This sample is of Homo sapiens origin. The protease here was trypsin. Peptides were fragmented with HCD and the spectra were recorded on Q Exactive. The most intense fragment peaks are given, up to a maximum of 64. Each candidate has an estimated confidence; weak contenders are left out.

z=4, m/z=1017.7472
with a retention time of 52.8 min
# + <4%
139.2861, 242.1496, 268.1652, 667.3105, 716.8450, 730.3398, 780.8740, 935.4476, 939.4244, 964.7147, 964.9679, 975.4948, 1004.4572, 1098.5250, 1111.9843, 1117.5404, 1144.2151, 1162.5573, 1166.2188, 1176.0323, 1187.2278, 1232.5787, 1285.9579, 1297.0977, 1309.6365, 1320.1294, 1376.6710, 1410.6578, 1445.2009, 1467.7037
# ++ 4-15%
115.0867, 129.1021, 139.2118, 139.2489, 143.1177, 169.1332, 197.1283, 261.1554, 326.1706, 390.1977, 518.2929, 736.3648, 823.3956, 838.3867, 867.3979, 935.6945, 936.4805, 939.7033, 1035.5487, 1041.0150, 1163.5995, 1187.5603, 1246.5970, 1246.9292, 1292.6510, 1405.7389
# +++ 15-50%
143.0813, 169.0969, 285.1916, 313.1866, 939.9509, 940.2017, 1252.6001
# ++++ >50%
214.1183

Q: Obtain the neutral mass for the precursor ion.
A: Using (m/z − 1.00728) × 4, the mass is 4066.960 Da.

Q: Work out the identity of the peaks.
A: {"115.0867": "a(2)", "129.1021": "y(1)-H2O", "143.0813": "b(2)", "169.1332": "internal VP-CO", "197.1283": "internal VP", "214.1183": "b(3)", "242.1496": "internal AAV", "261.1554": "y(2)", "268.1652": "internal AVP", "285.1916": "a(4)", "313.1866": "b(4)", "326.1706": "internal PVE", "390.1977": "y(3)", "518.2929": "y(4)", "730.3398": "internal PVEFQE", "736.3648": "y(6)", "823.3956": "y(7)", "936.4805": "y(8)", "975.4948": "y(17)++", "1035.5487": "y(9)", "1041.0150": "y(18)++", "1098.5250": "y(19)++", "1144.2151": "y(29)+++", "1162.5573": "y(20)++", "1163.5995": "y(10)", "1187.2278": "y(30)+++", "1187.5603": "y(30)+++ 13C", "1252.6001": "y(32)+++", "1292.6510": "y(11)", "1320.1294": "y(23)++", "1376.6710": "y(24)++", "1405.7389": "y(12)", "1445.2009": "y(25)++"}

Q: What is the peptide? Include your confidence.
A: {"AAAVPVEFQEHHLSEVQN[+0.9840]MASEEKLEQVLSSMKENK": 0.90, "AAAVPVEFQEHHLSEVQ[+0.9840]NMASEEKLEQVLSSMKENK": 0.10}
The fragments leave the site open.